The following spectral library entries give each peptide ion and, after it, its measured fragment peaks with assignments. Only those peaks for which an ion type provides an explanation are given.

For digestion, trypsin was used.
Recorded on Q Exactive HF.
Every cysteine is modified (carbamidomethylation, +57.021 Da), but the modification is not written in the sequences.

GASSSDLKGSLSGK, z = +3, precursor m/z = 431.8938
157.061|9 int. SS-H2O
175.071|25 int. SS
186.125|7 y2-H2O+
201.125|5 int. SL
204.134|33 y2+
272.088|6 int. SSD-H2O
273.155|7 y3-H2O+
290.099|10 int. SSD
291.166|35 y3+
377.131|11 int. SSSD
386.239|8 y4-H2O+
395.245|18 y8++
473.273|6 y5-H2O+
491.286|7 y5+
496.275|29 y10++
530.296|8 y6-H2O+
539.790|31 y11++
548.303|100 y6+
583.309|46 y12++
676.400|39 y7+
789.489|11 y8+
Probability: 0.99

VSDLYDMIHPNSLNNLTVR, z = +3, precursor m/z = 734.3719
159.112|12 a2+
169.096|3 b2-H2O+
175.118|6 y1+
187.107|11 b2+
201.122|9 int. SL
203.065|4 int. SD
223.155|1 int. IH-CO
229.117|5 int. DL
235.118|4 int. HP
247.073|2 int. DM
251.149|4 int. IH
279.097|6 int. YD
284.123|18 b3-H2O+
302.133|27 b3+
316.149|8 int. SDL
375.234|3 y3+
382.190|4 int. MIH
387.222|4 a4+
392.179|6 int. DLY
410.137|8 int. YDM
415.219|1 b4+
479.209|1 int. SDLY
488.318|1 y4+
497.218|4 int. DMIH
507.207|6 int. DLYD
523.223|4 int. LYDM
564.309|4 y10++
602.358|3 y5+
623.832|9 y11-H2O++
632.840|11 y11++
716.402|4 y6+
754.901|1 y13++
812.410|6 y14++
829.488|1 y7+
893.945|9 y15++
916.518|5 y8+
950.489|5 y16++
1008.006|4 y17++
1030.559|8 y9+
1051.520|7 y18++
1109.598|1 y10-H2O+
1110.591|5 y10-NH3+
1127.611|100 y10+
1264.671|25 y11+
1377.755|5 y12+
Probability: 0.99

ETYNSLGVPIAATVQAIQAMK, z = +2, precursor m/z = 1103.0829
202.081|5 int. NS
213.087|3 b2-H2O+
231.097|3 b2+
278.113|10 int. YN
297.155|3 int. NSL-H2O
313.187|4 int. QAI
315.166|3 int. NSL
347.133|6 int. YNS-H2O
349.189|4 y3+
365.144|4 int. YNS
372.186|4 int. NSLG
376.150|5 b3-H2O+
379.160|4 int. TYN
460.224|6 y4-NH3+
477.247|9 y4+
490.192|5 b4-H2O+
508.204|4 b4+
553.334|4 int. PIAATV
577.220|11 b5-H2O+
590.330|7 y5+
595.235|4 b5+
661.370|10 y6+
690.313|5 b6-H2O+
747.331|6 b7-H2O+
748.315|7 b7-NH3+
765.339|5 b7+
772.405|3 y7-NH3+
789.427|10 y7+
846.401|6 b8-H2O+
847.377|8 b8-NH3+
864.414|4 b8+
1131.612|14 y11+
1323.730|3 y13-H2O+
1324.741|5 y13-NH3+
1341.752|100 y13+
1440.817|4 y14+
1497.837|13 y15+
1498.842|14 y15+ iso1
Probability: 0.99